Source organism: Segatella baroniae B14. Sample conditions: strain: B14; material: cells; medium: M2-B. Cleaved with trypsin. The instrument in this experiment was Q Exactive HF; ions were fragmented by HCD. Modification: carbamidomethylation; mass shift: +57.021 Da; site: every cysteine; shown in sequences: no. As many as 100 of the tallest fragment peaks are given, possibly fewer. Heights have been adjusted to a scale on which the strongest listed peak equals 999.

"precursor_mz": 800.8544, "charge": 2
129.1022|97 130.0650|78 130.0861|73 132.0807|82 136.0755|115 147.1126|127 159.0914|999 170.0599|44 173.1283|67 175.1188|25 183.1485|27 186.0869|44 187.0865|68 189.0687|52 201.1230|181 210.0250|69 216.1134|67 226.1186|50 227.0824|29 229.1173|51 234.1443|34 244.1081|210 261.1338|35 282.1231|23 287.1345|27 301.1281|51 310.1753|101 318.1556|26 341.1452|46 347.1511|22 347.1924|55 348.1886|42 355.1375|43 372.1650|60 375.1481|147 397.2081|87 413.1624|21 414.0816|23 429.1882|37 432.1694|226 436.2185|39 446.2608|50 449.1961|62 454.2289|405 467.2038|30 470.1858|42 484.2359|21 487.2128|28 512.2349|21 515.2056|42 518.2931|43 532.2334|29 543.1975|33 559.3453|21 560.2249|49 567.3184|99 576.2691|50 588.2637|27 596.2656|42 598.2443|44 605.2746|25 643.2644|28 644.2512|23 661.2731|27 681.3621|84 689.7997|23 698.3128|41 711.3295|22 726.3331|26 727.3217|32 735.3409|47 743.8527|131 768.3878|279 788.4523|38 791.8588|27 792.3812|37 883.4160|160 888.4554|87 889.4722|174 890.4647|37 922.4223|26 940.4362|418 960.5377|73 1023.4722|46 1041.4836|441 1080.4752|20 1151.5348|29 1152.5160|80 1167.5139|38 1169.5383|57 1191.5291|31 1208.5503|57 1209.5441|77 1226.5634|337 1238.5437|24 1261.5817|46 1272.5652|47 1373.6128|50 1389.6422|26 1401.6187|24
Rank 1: MGWGQTGN[Deamidated]SNIGSYK (99%)
Mods: deamidation on N8
Chemical formula: C68H101N19O24S
Theoretical neutral mass: 1599.6988 Da
Precursor error: -2.8 ppm
Share of listed intensity explained: 69%
Backbone bonds with an ion: 14 of 14
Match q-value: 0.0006
Protein: TonB-dependent receptor, plug (PBR_0363, D8DY14)
Position in protein: 647-661
Taxon: Segatella baroniae
Precursor neutral mass: 1599.694 Da
Residues the ladder does not order: none
Identified fragments: 129.1022: y1-18; 130.0861: y1-17; 136.0755: imm Y; 147.1126: y1; 159.0914: imm W; 186.0869: internal-GQ; 189.0687: b2; 216.1134: internal-GW-28; 244.1081: internal-GW; 287.1345: internal-GQT; 301.1281: internal-GWG; 310.1753: y2; 347.1511: a3; 372.1650: internal-WGQ; 375.1481: b3; 397.2081: y3; 429.1882: internal-GWGQ; 432.1694: b4; 436.2185: y4-18; 454.2289: y4; 512.2349: y10-18(2+); 532.2334: a5; 543.1975: b5-17; 560.2249: b5; 567.3184: y5; 576.2691: y11-18(2+); 605.2746: y12-17(2+); 643.2644: b6-18; 644.2512: b6-17; 661.2731: b6; 681.3621: y6; 698.3128: y13-17(2+); 726.3331: y14-18(2+); 735.3409: y14(2+); 768.3878: y7; 883.4160: y8; 922.4223: y9-18; 940.4362: y9; 1023.4722: y10-18; 1041.4836: y10; 1151.5348: y11-18; 1152.5160: y11-17; 1169.5383: y11; 1208.5503: y12-18; 1209.5441: y12-17; 1226.5634: y12